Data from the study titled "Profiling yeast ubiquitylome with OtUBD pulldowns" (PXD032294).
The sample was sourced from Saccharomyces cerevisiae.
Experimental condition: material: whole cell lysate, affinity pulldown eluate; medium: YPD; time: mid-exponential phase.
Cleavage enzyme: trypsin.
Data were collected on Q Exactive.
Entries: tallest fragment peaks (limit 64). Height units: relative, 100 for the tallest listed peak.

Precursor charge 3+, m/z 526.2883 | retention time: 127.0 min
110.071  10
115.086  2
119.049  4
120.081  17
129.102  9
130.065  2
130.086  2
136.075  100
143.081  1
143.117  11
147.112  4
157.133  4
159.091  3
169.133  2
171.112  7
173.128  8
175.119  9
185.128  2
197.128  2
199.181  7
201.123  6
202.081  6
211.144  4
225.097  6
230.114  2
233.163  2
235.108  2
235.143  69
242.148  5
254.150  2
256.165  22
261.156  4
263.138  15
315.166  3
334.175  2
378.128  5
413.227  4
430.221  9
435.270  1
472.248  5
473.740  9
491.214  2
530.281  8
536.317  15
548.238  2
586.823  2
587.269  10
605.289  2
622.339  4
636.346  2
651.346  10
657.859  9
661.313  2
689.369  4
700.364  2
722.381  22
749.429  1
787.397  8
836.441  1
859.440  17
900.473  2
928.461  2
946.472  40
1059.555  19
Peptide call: YVAAIISHADTLFR (confident, 99%)
Theoretical neutral mass: 1575.8409 Da
Precursor error: +1.4 ppm
Bonds covered: 11 of 13
Measured neutral mass: 1575.843 Da
Peaks accounted for: 136.075 immonium Y, 235.143 a2, 946.472 y8, 722.381 y6, 256.165 int AAI, 1059.555 y9, 859.440 y7, 120.081 immonium F, 536.317 y4, 263.138 b2, 143.117 int VA-28, 110.071 immonium H, 651.346 y5, 657.859 y12^2, 175.119 y1, 430.221 y7^2, 473.740 y8^2, 530.281 y9^2, 173.128 int IS-28, 171.112 int VA, 201.123 int IS, 225.097 int SH, 242.148 int VAA, 157.133 int AI-28, 622.339 y11^2, 928.461 y8-18, 334.175 b3, 586.823 y10^2, 115.086 int AA-28, 185.128 int AI, 143.081 int AA, 435.270 y3